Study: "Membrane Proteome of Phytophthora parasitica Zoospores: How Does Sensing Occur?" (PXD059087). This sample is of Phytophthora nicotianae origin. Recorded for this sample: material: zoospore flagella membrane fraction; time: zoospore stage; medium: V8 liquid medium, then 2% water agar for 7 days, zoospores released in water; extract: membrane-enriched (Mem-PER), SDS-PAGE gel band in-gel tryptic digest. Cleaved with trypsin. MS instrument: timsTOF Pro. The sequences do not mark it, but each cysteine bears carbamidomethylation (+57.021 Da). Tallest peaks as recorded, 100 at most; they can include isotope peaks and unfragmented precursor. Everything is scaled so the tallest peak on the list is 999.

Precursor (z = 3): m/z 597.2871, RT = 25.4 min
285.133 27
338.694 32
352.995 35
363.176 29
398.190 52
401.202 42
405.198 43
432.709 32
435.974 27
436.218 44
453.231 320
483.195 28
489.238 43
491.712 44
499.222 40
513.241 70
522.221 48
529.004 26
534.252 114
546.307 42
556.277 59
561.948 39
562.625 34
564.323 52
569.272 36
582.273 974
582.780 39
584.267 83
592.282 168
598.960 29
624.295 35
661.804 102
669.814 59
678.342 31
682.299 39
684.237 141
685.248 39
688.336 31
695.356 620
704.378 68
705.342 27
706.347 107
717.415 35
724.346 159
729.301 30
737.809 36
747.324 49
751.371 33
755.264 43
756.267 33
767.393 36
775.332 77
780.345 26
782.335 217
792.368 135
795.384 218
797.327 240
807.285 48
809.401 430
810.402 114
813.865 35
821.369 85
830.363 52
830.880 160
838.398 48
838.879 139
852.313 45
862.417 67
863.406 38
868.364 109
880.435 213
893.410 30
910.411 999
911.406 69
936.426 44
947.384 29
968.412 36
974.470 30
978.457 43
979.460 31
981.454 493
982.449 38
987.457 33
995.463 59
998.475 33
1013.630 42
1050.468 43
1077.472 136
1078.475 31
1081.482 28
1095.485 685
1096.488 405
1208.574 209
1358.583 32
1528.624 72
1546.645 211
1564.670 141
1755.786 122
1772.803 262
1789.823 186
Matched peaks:
y3 +FMR 453.231
y4 +E 582.273
y5 +L 695.356
y6 +N 809.401
y6^2+ 405.198
y7 +A 880.435
y8 +D 995.463
y13^2+ 782.335
y14^2+ +L 838.879
b5 564.323
b6 +C 724.346
b7 +A 795.384
b7^2+ 398.190
b8 +D 910.411
b9 +A 981.454
b10 +N 1095.485
b11 +L 1208.574
y6-NH3 792.368
y7-H2O 862.417
y7-NH3 863.406
y8-H2O^2+ 489.238
y12-H2O^2+ 737.809
y13-NH3 1546.645
y14-NH3^2+ 830.363
b5-H2O 546.307
b6-H2O 706.347
b10-H2O 1077.472
a7 767.393
y6 M+1 810.402
b9 M+1 982.449
b10-H2O M+1 1078.475
b10 M+1 1096.488
Peptide candidates:
#1 ILAHECADANLEFMR [0.99]
PTMs: only the fixed ones
Formula: C76H120N22O24S2
Calculated mass: 1788.8287 Da
Intensity explained: 64%
Bond coverage: 10 of 14
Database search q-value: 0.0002
Organism: Phytophthora nicotianae
Measured neutral mass: 1788.839 Da